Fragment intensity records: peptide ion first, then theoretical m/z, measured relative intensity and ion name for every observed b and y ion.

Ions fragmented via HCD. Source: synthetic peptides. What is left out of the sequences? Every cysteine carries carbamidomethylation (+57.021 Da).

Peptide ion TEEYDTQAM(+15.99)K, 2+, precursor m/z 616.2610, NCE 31
	147.1128: 10 <y1>
	231.0975: 100 <b2>
	294.1482: 15 <y2>
	360.1401: 29 <b3>
	365.1853: 25 <y3>
	436.6945: 3 <y7++>
	493.2439: 9 <y4>
	594.2916: 26 <y5>
	638.2304: 3 <b5>
	709.3185: 33 <y6>
	872.3818: 41 <y7>
	1001.4244: 59 <y8>
	1130.4670: 3 <y9>

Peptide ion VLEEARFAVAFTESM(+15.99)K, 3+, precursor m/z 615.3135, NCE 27
	147.1128: 8 <y1>
	213.1598: 29 <b2>
	294.1482: 2 <y2>
	306.1389: 2 <y5++>
	342.2024: 3 <b3>
	349.6952: 2 <b6++>
	379.6731: 4 <y6++>
	381.1802: 6 <y3>
	415.1917: 2 <y7++>
	423.2294: 3 <b7++>
	458.7480: 12 <b8++>
	464.7259: 2 <y8++>
	508.2822: 5 <b9++>
	510.2228: 6 <y4>
	543.8007: 3 <b10++>
	611.2705: 19 <y5>
	651.8292: 1 <y11++>
	667.8588: 1 <b12++>
	687.3477: 9 <y12++>
	698.3832: 3 <b6>
	751.8690: 14 <y13++>
	758.3389: 21 <y6>
	775.8961: 2 <b14++>
	816.3903: 100 <y14++>
	829.3760: 19 <y7>
	845.4516: 4 <b7>
	872.9324: 27 <y15++>
	916.4887: 17 <b8>
	928.4445: 5 <y8>
	1015.5571: 11 <b9>
	1086.5942: 9 <b10>
	1146.5499: 1 <y10>

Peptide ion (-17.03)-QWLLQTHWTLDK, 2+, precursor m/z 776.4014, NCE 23
	147.1128: 32 <y1>
	262.1397: 44 <y2>
	298.1186: 5 <b2>
	375.2238: 20 <y3>
	411.2027: 100 <b3>
	476.2715: 33 <y4>
	514.7616: 11 <y8++>
	524.2867: 40 <b4>
	571.3036: 63 <y9++>
	627.8457: 41 <y10++>
	652.3453: 6 <b5>
	662.3508: 37 <y5>
	753.3930: 13 <b6>
	799.4097: 42 <y6>
	890.4519: 20 <b7>
	900.4574: 82 <y7>
	1028.5160: 71 <y8>
	1076.5312: 19 <b8>
	1141.6000: 21 <y9>
	1177.5789: 18 <b9>
	1290.6630: 19 <b10>
	1405.6899: 25 <b11>